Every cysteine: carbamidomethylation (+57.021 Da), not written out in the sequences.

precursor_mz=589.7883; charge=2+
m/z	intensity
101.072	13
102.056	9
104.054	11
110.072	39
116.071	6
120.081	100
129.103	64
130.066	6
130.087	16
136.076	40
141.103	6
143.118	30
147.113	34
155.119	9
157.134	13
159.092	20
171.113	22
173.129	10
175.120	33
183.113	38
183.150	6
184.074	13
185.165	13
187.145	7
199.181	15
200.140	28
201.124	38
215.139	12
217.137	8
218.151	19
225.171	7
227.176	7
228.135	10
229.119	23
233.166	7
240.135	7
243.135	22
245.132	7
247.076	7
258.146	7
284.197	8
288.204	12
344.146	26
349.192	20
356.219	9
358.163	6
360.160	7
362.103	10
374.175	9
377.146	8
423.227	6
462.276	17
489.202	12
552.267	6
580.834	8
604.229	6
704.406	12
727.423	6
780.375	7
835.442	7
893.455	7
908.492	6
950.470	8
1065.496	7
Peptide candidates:
1) LDDMLELMAK (prob. 90%)
PTMs: none; Formula: C50H87N11O17S2; Error: -8.7 ppm; Explained intensity: 38%; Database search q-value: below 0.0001; Organism: Neurospora crassa; Precursor neutral mass: 1177.562 Da
Interpreted peaks:
101.072	13	?
102.056	9	imm. E
104.054	11	imm. M
110.072	39	?
116.071	6	?
120.081	100	?
129.103	64	y1-H2O
130.066	6	?
130.087	16	y1-NH3
136.076	40	?
141.103	6	?
143.118	30	?
147.113	34	y1
155.119	9	?
157.134	13	?
159.092	20	?
171.113	22	?
173.129	10	?
175.120	33	?
183.113	38	?
183.150	6	?
184.074	13	?
185.165	13	?
187.145	7	?
199.181	15	?
200.140	28	y2-H2O
201.124	38	a2
215.139	12	?
217.137	8	?
218.151	19	y2
225.171	7	?
227.176	7	?
228.135	10	?
229.119	23	b2
233.166	7	?
240.135	7	?
243.135	22	?
245.132	7	?
247.076	7	?
258.146	7	?
284.197	8	?
288.204	12	?
344.146	26	b3
349.192	20	y3
356.219	9	internal LEL
358.163	6	?
360.160	7	internal DML
362.103	10	internal DDM
374.175	9	internal MLE
377.146	8	?
423.227	6	?
462.276	17	y4
489.202	12	internal DMLE
552.267	6	?
580.834	8	?
604.229	6	?
704.406	12	y6
727.423	6	?
780.375	7	?
835.442	7	y7
893.455	7	?
908.492	6	?
950.470	8	y8
1065.496	7	y9

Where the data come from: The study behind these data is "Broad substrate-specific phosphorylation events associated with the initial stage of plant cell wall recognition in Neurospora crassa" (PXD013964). The specimen is from Neurospora crassa. The sample: strain: FGSC 2489; genotype: wild type; medium: Vogel's salts, pre-grown on 2% sucrose; treatment: cellobiose; dose: 0.5%; time: 2 minute. Protease for the digest: trypsin. Instrument for these spectra: Q Exactive.